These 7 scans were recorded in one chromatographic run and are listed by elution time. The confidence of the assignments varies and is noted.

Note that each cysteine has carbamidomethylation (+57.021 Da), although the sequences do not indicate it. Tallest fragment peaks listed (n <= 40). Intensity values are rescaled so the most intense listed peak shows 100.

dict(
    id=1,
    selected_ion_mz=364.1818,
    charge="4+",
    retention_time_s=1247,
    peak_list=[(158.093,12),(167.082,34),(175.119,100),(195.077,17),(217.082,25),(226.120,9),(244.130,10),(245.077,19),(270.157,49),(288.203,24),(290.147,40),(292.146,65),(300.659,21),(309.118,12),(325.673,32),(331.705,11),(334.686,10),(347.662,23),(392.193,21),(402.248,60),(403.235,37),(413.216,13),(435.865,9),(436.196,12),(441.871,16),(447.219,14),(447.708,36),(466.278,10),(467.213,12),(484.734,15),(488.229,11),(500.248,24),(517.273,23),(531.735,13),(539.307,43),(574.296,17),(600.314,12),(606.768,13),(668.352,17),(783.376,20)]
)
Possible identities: {"IKDEGQDEHNIR": "99%"}
Modifications: none
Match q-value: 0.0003
Neutral mass: 1452.698 Da
Residues the ladder does not order: I1-K2, D3-E4, G5-Q6
Peak identities: y1-NH3 at 158.09 | y1 at 175.12 | DE-CO internal at 217.08 | KD internal at 244.13 | DE internal at 245.08 | y4^2 at 270.16 | y2 at 288.20 | y5-H2O^2 at 325.67 | y6^2 at 392.19 | y3 at 402.25 | y7-H2O^2 at 447.22 | y7-NH3^2 at 447.71 | y8^2 at 484.73 | y4 at 539.31 | y10^2 at 606.77 | y5 at 668.35 | y6 at 783.38

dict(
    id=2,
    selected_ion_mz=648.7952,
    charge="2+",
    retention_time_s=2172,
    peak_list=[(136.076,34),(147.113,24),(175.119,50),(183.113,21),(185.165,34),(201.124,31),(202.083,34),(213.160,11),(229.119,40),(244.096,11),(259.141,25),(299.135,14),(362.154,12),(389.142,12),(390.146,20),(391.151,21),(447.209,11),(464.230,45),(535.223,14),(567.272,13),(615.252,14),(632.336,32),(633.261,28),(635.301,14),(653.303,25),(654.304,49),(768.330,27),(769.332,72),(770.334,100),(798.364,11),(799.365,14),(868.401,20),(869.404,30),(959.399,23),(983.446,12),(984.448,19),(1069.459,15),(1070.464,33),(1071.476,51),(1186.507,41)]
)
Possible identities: {"LDSNVDSYNNR": "90%"}
Modifications: none
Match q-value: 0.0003
Neutral mass: 1295.576 Da
Residues the ladder does not order: L1-D2, S3-V5, S7-N10
Peak identities: immonium Y at 136.08 | y1 at 175.12 | a2 at 201.12 | b2 at 229.12 | y5-H2O at 635.30 | y5 at 653.30 | y6 at 768.33

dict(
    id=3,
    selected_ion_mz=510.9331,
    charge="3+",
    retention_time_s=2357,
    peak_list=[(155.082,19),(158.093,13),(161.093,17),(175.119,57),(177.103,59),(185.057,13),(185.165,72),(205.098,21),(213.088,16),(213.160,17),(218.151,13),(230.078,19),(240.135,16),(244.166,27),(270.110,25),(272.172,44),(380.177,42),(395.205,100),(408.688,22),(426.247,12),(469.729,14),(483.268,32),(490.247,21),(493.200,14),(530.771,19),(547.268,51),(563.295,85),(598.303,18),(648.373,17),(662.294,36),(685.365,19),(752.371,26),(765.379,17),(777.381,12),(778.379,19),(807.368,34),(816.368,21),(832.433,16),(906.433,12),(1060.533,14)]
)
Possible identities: {"DNLKPEGEFEKPK": "90%"}
Modifications: none
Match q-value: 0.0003
Neutral mass: 1529.777 Da
Residues the ladder does not order: D1-N2, L3-K4, P5-E8, F9-K11, P12-K13
Peak identities: b2 at 230.08 | y2 at 244.17 | y9^2 at 530.77 | y5 at 648.37 | y9 at 1060.53

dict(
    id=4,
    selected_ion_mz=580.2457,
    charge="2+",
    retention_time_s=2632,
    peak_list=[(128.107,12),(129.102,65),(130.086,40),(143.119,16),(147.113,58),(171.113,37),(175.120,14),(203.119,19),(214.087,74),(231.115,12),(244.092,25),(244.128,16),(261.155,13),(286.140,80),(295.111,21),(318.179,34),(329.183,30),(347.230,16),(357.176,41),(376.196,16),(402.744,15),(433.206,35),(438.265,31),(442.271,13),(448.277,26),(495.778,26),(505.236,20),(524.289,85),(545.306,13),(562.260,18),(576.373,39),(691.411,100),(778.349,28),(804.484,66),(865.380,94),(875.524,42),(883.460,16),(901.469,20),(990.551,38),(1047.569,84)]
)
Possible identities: {"FM[Oxidation]SSWESNR": "90%"}
Modifications: oxidation on M2
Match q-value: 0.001
Neutral mass: 1158.477 Da
Residues the ladder does not order: F1-M2, S4-W5, S7-N8
Peak identities: y1 at 175.12 | b2-CH4SO at 231.12 | b2 at 295.11 | y3 at 376.20 | y4 at 505.24 | y6 at 778.35 | y7 at 865.38
Looks chimeric with: LGDAIDKTSLK, charge 2, m/z 580.83; its peaks: y1 at 147.11 | b2 at 171.11 | b3 at 286.14 | y3 at 347.23 | b4 at 357.18 | y4 at 448.28 | y5 at 576.37 | y7 at 804.48 | y8 at 875.52 | b9 at 901.47 | y9 at 990.55 | y10 at 1047.57

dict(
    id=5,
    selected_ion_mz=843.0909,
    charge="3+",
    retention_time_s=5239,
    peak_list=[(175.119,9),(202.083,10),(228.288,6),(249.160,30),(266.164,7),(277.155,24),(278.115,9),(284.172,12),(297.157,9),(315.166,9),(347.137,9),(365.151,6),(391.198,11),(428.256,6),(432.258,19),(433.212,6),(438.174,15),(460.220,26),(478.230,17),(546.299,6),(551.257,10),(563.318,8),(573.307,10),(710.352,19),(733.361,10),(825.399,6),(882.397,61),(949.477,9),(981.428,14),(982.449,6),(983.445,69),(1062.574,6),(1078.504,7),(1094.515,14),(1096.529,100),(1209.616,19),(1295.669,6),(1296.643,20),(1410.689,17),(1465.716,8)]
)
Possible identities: {"DNAHLLDGLLPEHEKDAFLDHK": "60%", "none of these": "40%"}
Neutral mass: 2526.251 Da
Peak identities: a2 at 202.08 | y2-H2O at 266.16 | y2 at 284.17 | b4 at 438.17 | b5 at 551.26 | y12^2 at 733.36 | b9 at 949.48 | b10 at 1062.57 | y12 at 1465.72
Looks chimeric with: LYNSILTGDYDSAVR, charge 2, m/z 843.92; its peaks: y1 at 175.12 | b2 at 277.16 | b3 at 391.20 | y4 at 432.26 | b4 at 478.23 | y6 at 710.35 | y8 at 882.40 | y9 at 983.45 | y10 at 1096.53 | y11 at 1209.62 | y12 at 1296.64 | y13 at 1410.69

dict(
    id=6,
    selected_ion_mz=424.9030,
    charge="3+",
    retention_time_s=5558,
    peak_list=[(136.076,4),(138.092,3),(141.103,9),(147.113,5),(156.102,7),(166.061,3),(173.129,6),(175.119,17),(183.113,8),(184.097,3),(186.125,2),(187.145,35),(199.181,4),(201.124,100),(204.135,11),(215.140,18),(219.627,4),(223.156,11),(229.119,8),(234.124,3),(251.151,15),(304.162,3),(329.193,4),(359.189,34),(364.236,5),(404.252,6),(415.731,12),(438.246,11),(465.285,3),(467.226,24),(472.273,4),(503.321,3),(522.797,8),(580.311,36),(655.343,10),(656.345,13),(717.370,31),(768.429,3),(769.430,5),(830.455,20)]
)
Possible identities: {"DLTLLHIYER": "99%"}
Modifications: none
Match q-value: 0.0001
Neutral mass: 1271.687 Da
Residues the ladder does not order: D1-L2
Peak identities: immonium Y at 136.08 | y1 at 175.12 | LT-CO internal at 187.15 | a2 at 201.12 | LT internal at 215.14 | LH-CO internal at 223.16 | b2 at 229.12 | LH internal at 251.15 | y2 at 304.16 | y5^2 at 359.19 | LLH internal at 364.24 | y6^2 at 415.73 | TLLH internal at 465.29 | y3 at 467.23 | y7^2 at 472.27 | y8^2 at 522.80 | y4 at 580.31 | y5 at 717.37 | y6 at 830.46

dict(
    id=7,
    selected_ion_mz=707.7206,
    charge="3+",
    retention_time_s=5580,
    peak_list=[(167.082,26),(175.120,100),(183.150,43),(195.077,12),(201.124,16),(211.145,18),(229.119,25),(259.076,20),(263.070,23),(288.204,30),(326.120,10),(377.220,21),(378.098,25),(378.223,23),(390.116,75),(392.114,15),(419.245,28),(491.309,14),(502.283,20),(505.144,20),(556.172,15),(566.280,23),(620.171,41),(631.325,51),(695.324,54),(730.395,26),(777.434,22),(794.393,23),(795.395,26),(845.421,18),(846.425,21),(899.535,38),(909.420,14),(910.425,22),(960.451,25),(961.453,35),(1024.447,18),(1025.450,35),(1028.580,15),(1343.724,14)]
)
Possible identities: {"LDEPIPISEVEPASEIVKR": "90%"}
Modifications: none
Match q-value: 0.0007
Neutral mass: 2120.140 Da
Residues the ladder does not order: L1-D2, E3-I5, P6-I7, S8-V10, P12-K18
Peak identities: y1 at 175.12 | a2 at 201.12 | b2 at 229.12 | y14^2 at 777.43 | y8 at 899.54 | y9 at 1028.58 | y12 at 1343.72

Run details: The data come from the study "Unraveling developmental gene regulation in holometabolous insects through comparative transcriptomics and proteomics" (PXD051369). Sample organism: Bombyx mori. Sample details: material: whole animal; time: pupa, day 3 post-pupation; stage: pupa. Proteins were digested with trypsin. Fragmentation: HCD; instrument: Orbitrap Exploris 480.